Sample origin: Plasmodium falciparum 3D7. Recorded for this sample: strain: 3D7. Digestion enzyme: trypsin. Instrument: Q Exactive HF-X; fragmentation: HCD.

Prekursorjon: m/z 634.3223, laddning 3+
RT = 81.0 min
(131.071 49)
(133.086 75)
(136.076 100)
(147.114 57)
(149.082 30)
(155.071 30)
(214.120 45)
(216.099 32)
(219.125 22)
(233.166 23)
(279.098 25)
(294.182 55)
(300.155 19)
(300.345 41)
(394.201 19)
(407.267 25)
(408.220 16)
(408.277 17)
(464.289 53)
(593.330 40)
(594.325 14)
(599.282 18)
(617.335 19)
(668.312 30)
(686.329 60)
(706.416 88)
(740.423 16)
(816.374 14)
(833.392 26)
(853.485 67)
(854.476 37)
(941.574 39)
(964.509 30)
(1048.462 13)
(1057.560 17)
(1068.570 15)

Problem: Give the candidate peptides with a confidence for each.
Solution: KANNNGSFSQFLEGLFK
Confidence in the match: firm, 99%

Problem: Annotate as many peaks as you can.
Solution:
| m/z | ion |
|---|---|
| 147.114 | y1 |
| 294.182 | y2 |
| 407.267 | y3 |
| 464.289 | y4 |
| 593.330 | y5 |
| 706.416 | y6 |
| 853.485 | y7 |
| 1068.570 | y9 |
| 686.329 | b7 |
| 833.392 | b8 |
| 964.509 | y8-NH3 |
| 149.082 | b3-NH3(2+) |
| 668.312 | b7-H2O |
| 816.374 | b8-NH3 |
| 216.099 | int. SQ |
| 300.155 | int. LEG |

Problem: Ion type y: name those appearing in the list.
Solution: y1, y2, y3, y4, y5, y6, y7 and y9.

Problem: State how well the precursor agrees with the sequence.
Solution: Since the calculated m/z is 634.3232, the error works out to -1.5 ppm.

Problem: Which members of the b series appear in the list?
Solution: b7 and b8.